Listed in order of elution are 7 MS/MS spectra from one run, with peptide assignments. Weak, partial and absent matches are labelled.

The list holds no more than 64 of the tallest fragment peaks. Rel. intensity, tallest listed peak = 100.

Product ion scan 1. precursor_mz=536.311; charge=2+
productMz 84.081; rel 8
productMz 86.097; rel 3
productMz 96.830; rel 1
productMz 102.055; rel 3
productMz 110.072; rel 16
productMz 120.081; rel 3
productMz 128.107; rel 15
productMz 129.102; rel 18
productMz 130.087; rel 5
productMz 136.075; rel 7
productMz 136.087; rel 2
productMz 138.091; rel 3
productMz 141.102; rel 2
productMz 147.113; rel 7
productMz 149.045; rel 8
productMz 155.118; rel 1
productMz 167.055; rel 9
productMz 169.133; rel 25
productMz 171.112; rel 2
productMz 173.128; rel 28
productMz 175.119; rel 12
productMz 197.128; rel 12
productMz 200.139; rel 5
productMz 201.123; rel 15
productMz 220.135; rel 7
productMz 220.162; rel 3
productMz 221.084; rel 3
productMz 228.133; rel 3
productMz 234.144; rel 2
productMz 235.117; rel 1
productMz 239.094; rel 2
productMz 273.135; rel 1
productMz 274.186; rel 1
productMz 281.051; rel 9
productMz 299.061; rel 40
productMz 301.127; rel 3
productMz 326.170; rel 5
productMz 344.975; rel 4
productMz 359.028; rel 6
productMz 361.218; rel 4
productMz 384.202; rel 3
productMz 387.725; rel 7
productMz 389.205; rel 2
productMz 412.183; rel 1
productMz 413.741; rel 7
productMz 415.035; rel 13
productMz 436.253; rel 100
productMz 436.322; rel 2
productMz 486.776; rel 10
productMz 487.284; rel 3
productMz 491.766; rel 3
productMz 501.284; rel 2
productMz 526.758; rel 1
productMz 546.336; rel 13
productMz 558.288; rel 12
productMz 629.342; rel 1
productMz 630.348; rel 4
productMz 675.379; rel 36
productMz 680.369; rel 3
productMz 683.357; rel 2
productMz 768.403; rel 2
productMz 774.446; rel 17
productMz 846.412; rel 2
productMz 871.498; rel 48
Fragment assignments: 175.119 (y(1)) | 274.186 (y(2)) | 361.218 (y(3)) | 546.336 (y(4)) | 675.379 (y(5)) | 774.446 (y(6)) | 387.725 (y(6)++) | 871.498 (y(7)) | 436.253 (y(7)++) | 486.776 (y(8)++) | 201.123 (b(2)) | 173.128 (a(2)) | 169.133 (PV-CO internal) | 197.128 (PV internal) | 326.170 (PVE internal) | 102.055 (immonium E)
Candidates:
* VTPVEK(+57.02)SVR (prob. 75%)
* other (prob. 25%)
Precursor neutral mass: 1070.607 Da

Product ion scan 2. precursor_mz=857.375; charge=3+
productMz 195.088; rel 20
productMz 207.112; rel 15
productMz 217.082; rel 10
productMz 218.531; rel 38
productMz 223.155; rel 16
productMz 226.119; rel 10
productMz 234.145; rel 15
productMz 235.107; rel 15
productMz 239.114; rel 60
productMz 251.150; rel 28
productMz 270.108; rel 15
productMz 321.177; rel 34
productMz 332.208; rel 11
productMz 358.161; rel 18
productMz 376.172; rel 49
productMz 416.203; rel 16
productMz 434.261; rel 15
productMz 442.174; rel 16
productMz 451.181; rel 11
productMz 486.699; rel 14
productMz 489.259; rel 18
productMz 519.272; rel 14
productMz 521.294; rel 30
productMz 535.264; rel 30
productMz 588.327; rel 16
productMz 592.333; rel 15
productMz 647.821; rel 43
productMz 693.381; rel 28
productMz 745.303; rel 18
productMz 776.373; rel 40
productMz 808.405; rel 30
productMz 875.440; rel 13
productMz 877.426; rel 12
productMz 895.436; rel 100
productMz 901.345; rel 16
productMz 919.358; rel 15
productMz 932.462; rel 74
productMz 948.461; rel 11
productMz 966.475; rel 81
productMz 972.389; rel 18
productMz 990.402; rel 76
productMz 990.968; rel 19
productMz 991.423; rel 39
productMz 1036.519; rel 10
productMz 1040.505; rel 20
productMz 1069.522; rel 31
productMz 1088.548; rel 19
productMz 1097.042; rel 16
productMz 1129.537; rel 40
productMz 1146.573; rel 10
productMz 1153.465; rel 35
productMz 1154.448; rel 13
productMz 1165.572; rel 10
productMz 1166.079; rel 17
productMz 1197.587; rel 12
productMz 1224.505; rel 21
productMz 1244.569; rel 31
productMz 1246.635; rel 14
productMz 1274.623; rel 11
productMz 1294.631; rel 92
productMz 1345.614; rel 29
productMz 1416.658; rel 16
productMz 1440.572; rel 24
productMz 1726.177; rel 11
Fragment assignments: 234.145 (y(2)) | 321.177 (y(3)) | 434.261 (y(4)) | 521.294 (y(5)) | 592.333 (y(6)) | 693.381 (y(7)) | 808.405 (y(8)) | 895.436 (y(9)) | 966.475 (y(10)) | 1129.537 (y(11)) | 1244.569 (y(12)) | 1345.614 (y(13)) | 1416.658 (y(14)) | 745.303 (b(7)) | 919.358 (b(9)) | 990.402 (b(10)) | 1153.465 (b(11)) | 1224.505 (b(12)) | 1440.572 (b(14)) | 877.426 (y(9)-H2O) | 948.461 (y(10)-H2O) | 901.345 (b(9)-H2O) | 451.181 (b(9)-H2O++) | 972.389 (b(10)-H2O) | 486.699 (b(10)-H2O++) | 207.112 (AY-CO internal) | 217.082 (TD internal) | 235.107 (AY internal)
Candidates:
* KEEDDGASSAYATDYASDTASLSSK as its M+1 isotope (prob. 99%)
Chemical formula: C105H161N27O48
Precursor neutral mass: 2569.103 Da (M+1 peak)
Stretches of unproven order: K1-A7, S24-K25

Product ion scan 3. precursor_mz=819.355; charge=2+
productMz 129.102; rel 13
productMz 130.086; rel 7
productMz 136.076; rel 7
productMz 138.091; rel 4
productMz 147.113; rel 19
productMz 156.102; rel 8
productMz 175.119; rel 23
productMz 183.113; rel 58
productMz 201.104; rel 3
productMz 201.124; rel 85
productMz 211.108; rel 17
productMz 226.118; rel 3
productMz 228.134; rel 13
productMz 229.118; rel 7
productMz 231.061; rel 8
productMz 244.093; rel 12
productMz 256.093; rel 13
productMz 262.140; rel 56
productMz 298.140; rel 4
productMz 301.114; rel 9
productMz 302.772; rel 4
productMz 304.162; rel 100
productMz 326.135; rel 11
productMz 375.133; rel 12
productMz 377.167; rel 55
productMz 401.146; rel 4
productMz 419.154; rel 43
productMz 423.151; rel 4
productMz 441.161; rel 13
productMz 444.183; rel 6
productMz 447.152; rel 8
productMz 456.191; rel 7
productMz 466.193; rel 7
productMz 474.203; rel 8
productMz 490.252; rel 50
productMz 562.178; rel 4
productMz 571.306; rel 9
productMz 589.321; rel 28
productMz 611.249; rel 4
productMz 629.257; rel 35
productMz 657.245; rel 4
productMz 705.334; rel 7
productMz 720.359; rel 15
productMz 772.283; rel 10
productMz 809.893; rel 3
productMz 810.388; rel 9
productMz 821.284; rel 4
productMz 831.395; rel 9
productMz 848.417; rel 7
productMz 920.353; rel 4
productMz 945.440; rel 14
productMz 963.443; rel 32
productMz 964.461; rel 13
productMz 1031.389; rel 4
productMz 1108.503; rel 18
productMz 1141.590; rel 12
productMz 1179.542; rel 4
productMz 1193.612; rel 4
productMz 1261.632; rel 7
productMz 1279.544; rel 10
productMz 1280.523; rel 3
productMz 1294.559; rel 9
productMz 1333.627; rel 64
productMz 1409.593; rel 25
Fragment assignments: 147.113 (y(1)) | 262.140 (y(2)) | 377.167 (y(3)) | 490.252 (y(4)) | 589.321 (y(5)) | 720.359 (y(6)) | 848.417 (y(7)) | 945.440 (y(8)) | 1108.503 (y(9)) | 1179.542 (y(10)) | 1294.559 (y(11)) | 1409.593 (y(12)) | 229.118 (b(2)) | 129.102 (y(1)-H2O) | 130.086 (y(1)-NH3) | 571.306 (y(5)-H2O) | 831.395 (y(7)-NH3) | 211.108 (b(2)-H2O) | 326.135 (b(3)-H2O) | 441.161 (b(4)-H2O) | 772.283 (b(7)-H2O) | 1031.389 (b(9)-H2O) | 201.124 (a(2)) | 231.061 (DD internal) | 447.152 (DAYD(-18.01) internal) | 456.191 (D(-18.01)QMV internal) | 136.076 (immonium Y)
Candidates:
* EVDDAYD(-18.01)QMVIDDK (prob. 65%)
* EVDD(-18.01)AYDQMVIDDK (prob. 10%)
* other (prob. 25%)
Localization is not certain.
Precursor neutral mass: 1636.695 Da

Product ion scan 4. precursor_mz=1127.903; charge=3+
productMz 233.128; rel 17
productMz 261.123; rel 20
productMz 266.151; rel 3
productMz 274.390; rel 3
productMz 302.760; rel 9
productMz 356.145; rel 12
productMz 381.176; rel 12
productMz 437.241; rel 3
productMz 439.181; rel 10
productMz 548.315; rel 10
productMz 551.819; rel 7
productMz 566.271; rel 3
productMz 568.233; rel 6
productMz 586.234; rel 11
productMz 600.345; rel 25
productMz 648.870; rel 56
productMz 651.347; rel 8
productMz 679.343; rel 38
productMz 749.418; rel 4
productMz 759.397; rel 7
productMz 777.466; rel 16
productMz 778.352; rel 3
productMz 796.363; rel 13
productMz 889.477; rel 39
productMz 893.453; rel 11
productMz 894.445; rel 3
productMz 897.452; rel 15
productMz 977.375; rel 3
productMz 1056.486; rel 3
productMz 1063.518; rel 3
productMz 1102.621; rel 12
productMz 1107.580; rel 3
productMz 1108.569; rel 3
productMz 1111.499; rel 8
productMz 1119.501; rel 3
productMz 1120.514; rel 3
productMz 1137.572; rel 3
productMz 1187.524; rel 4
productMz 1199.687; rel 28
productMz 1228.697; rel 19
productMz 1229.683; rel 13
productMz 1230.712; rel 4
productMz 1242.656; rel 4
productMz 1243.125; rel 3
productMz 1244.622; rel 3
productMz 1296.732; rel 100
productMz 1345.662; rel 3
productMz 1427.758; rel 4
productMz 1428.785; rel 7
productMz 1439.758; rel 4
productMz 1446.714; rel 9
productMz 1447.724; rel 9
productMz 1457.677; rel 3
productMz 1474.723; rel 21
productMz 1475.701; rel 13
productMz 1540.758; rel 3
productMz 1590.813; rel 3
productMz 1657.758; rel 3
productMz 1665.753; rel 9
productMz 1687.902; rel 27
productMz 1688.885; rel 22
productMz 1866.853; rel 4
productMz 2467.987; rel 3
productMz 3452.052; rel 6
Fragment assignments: 548.315 (y(4)) | 777.466 (y(6)) | 1102.621 (y(9)) | 551.819 (y(9)++) | 1199.687 (y(10)) | 600.345 (y(10)++) | 1296.732 (y(11)) | 648.870 (y(11)++) | 1427.758 (y(12)) | 1590.813 (y(13)) | 1687.902 (y(14)) | 897.452 (b(9)) | 1107.580 (b(11)) | 266.151 (y(4)-NH3++) | 233.128 (PY-CO internal) | 261.123 (PY internal) | 356.145 (PEE internal) | 381.176 (PPAD internal) | 437.241 (PLPE internal) | 586.234 (PEETE internal)
Candidates:
* FAPPADQGIPLPEETEPYMPPPIDTKPYLR as its M+2 isotope (prob. 90%)
Chemical formula: C157H235N35O46S
Precursor neutral mass: 3380.687 Da (M+2 peak)
Stretches of unproven order: F1-I9, P10-L11, P12-E16, P22-D24, T25-K26, P27-R30

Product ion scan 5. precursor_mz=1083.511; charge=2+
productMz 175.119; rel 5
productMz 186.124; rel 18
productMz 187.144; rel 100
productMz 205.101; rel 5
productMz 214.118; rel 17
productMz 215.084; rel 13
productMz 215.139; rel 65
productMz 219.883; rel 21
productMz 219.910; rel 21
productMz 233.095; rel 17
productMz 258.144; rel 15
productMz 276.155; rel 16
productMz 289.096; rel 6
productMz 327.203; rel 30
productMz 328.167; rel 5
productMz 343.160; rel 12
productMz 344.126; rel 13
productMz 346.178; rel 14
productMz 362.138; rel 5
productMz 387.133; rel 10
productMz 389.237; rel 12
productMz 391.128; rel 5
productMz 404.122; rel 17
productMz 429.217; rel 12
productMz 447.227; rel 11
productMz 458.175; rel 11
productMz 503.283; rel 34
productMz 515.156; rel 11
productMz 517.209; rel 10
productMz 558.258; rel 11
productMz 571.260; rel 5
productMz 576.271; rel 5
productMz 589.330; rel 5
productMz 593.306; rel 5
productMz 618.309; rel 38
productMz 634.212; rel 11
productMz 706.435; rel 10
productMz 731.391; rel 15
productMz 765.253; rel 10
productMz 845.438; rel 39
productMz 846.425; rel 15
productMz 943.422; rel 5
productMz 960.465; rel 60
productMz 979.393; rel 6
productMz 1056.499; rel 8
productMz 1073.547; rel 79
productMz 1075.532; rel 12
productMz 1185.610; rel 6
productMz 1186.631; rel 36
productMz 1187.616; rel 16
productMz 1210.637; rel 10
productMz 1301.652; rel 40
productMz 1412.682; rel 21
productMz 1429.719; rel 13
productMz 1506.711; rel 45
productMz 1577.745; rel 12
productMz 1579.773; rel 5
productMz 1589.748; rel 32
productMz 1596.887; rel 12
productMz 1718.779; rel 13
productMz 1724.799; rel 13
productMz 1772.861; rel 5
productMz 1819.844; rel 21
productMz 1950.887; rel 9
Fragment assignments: 276.155 (y(2)) | 389.237 (y(3)) | 503.283 (y(4)) | 618.309 (y(5)) | 731.391 (y(6)) | 845.438 (y(7)) | 960.465 (y(8)) | 1073.547 (y(9)) | 1186.631 (y(10)) | 1301.652 (y(11)) | 1429.719 (y(12)) | 1589.748 (y(13)) | 1718.779 (y(14)) | 1819.844 (y(15)) | 1950.887 (y(16)) | 215.139 (b(2)) | 346.178 (b(3)) | 447.227 (b(4)) | 576.271 (b(5)) | 979.393 (b(8)) | 258.144 (y(2)-H2O) | 1412.682 (y(12)-NH3) | 328.167 (b(3)-H2O) | 429.217 (b(4)-H2O) | 558.258 (b(5)-H2O) | 187.144 (a(2)) | 205.101 (MT-CO internal) | 215.084 (MT-H2O internal) | 233.095 (MT internal) | 289.096 (C(+57.02)Q internal) | 343.160 (LDN internal) | 344.126 (MTE-H2O internal) | 362.138 (MTE internal) | 391.128 (TEC(+57.02) internal) | 404.122 (C(+57.02)QD internal) | 517.209 (C(+57.02)QDI internal)
Candidates:
* TIMTEC(+57.02)QDILDNIDNIEK as its M+1 isotope (prob. 99%)
Chemical formula: C89H149N23O35S2
Precursor neutral mass: 2165.007 Da (M+1 peak)
Stretches of unproven order: T1-I2, E17-K18

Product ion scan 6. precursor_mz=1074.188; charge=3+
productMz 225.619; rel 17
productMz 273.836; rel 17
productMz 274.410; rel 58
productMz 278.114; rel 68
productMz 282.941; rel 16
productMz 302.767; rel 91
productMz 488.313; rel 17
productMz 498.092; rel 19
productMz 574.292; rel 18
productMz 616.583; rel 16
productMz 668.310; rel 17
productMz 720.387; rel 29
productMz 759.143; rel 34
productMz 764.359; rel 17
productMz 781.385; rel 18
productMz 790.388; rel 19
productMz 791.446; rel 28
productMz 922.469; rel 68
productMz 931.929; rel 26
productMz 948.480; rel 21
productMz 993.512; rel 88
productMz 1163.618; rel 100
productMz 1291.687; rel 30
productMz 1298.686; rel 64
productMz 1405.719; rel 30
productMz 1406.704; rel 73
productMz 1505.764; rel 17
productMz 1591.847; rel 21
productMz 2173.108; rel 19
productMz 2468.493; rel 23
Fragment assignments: 488.313 (y(4)) | 720.387 (y(6)) | 791.446 (y(7)) | 922.469 (y(8)) | 993.512 (y(9)) | 1163.618 (y(11)) | 1291.687 (y(13)) | 1406.704 (y(14)) | 1505.764 (y(15)) | 278.114 (b(2)) | 668.310 (b(5))
Candidates:
* YNLNYVAM(+15.99)DGNIGC(+57.02)LVN(+0.98)GAGLAMATMDIIK as its M+1 isotope (prob. 40%)
* YNLNYIALDGTIGC(+57.02)M(+15.99)VNGAGLAMATMDIIK as its M+1 isotope (prob. 40%)
* YNLNYVAM(+15.99)DGNIGC(+57.02)LVNGAGLAMATMDIIK as its M+2 isotope (prob. 10%)
Precursor neutral mass: 3219.542 Da (M+1 peak)

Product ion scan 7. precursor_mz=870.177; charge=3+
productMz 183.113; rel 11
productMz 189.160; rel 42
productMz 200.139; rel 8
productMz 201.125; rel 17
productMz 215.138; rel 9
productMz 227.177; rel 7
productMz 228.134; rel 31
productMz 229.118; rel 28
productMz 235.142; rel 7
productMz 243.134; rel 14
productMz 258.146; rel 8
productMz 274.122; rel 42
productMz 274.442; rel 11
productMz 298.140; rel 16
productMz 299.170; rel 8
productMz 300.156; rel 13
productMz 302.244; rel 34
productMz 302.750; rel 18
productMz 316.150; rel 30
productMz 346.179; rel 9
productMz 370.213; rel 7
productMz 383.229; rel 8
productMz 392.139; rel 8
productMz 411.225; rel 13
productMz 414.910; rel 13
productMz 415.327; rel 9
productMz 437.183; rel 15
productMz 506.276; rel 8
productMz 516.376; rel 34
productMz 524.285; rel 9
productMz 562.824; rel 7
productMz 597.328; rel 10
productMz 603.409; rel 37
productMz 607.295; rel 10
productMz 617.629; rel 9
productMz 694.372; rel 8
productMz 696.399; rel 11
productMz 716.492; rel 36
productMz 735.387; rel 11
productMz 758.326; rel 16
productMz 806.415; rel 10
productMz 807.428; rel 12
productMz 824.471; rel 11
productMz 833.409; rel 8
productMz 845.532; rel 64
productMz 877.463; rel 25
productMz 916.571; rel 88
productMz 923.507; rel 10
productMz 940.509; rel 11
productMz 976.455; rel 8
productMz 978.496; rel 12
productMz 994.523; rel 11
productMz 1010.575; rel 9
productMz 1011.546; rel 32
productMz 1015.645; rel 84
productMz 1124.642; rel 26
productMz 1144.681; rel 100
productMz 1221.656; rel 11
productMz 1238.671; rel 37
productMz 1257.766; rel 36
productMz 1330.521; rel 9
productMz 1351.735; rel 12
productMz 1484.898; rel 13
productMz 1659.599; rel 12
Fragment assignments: 735.387 (y(6)) | 1144.681 (b(21)-H2O++)
Candidates:
* ANVLVHFVVGERVLVKLGEVFQR (prob. 30%)
* other (prob. 70%)
Precursor neutral mass: 2607.509 Da

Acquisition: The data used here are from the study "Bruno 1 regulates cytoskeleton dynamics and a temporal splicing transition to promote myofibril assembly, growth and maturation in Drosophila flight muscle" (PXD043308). Organism of origin: Drosophila melanogaster. The study examines how the CELF family RNA-binding protein Bruno 1 (Bru1) controls myofibril assembly, growth and maturation and a developmental splicing transition in Drosophila indirect flight muscle. Whole-proteome label-free mass spectrometry compared control (w1118) and bru1 mutant (bru1M2) flight muscle at 72 h after puparium formation and in 1-day adults, with 4 biological replicates per genotype, alongside mRNA-Seq. Experimental condition: material: flight muscle. The digestion used trypsin. Spectra were acquired by HCD fragmentation; the instrument was Q Exactive HF.